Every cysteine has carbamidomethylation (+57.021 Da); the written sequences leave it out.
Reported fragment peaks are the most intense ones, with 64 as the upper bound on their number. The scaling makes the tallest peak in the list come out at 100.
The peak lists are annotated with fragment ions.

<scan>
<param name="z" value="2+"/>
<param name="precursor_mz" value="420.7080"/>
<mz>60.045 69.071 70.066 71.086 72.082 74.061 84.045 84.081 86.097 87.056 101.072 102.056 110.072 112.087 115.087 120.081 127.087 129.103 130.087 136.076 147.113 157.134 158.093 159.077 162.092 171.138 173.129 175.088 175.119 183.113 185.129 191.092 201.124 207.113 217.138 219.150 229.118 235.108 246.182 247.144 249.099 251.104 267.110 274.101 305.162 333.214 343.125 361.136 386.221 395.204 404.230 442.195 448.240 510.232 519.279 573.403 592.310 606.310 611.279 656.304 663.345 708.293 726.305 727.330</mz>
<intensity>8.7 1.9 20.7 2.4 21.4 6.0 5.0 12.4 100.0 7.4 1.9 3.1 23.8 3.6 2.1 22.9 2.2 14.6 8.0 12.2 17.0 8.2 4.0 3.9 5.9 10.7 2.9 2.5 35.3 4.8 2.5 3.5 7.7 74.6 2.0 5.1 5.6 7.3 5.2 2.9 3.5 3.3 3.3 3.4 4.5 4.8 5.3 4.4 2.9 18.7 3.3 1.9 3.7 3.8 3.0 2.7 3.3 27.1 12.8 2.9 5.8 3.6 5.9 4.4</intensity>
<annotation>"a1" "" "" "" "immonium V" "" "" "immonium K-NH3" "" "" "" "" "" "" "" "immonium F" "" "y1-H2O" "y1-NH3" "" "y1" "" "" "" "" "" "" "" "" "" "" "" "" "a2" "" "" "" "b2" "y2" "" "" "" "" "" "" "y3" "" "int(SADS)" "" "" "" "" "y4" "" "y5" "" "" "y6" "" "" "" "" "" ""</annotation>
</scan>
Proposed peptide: SFSADSVK (almost certain)
Theoretical neutral mass: 839.4025 Da
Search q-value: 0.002
Residues the ladder does not order: S1-F2

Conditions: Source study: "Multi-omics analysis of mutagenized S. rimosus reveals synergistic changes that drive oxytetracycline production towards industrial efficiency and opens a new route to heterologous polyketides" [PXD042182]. Organism(s): Streptomyces rimosus subsp. rimosus. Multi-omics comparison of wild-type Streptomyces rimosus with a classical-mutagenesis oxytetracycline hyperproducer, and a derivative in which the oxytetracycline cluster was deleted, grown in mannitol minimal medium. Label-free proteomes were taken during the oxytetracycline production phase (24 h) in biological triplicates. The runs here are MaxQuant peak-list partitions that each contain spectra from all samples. Experimental condition: material: cells. Digestion protease: trypsin. Recorded on Q Exactive HF. Fragments with a clear isotope pattern were recalculated as singly charged ions.